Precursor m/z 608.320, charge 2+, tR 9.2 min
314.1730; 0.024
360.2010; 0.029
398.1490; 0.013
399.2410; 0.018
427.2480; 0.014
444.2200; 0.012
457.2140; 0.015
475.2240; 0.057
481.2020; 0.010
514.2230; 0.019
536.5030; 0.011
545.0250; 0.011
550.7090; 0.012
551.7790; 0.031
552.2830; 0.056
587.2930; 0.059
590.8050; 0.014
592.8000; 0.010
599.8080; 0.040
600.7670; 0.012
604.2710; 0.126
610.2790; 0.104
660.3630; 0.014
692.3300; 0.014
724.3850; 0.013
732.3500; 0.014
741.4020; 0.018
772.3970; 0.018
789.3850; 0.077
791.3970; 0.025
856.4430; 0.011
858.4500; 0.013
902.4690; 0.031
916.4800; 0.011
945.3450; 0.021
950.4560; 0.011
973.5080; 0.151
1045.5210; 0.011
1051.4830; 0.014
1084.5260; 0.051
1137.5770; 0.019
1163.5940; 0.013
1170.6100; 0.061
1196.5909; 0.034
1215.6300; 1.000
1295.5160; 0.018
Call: LEALK[+58.0055]ENGGAR
Certainty: 75%
Observed mass: 1214.625 Da
Fragment annotation:
precursor+: 1215.6300
y(9)+: 973.5080
y(7)+: 789.3850
precursor-NH3++: 599.8080
y(10)++: 551.7790
y(8)+: 902.4690
y(4)+: 360.2010
b(3)+: 314.1730
y(5)-NH3+: 457.2140
b(6)-H2O+: 724.3850
b(7)+: 856.4430

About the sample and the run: The analysed material came from Homo sapiens. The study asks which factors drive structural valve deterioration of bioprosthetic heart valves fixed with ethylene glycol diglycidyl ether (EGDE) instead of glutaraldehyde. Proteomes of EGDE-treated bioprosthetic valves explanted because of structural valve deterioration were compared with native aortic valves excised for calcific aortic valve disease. The protease used was trypsin. The peptides were measured on maXis.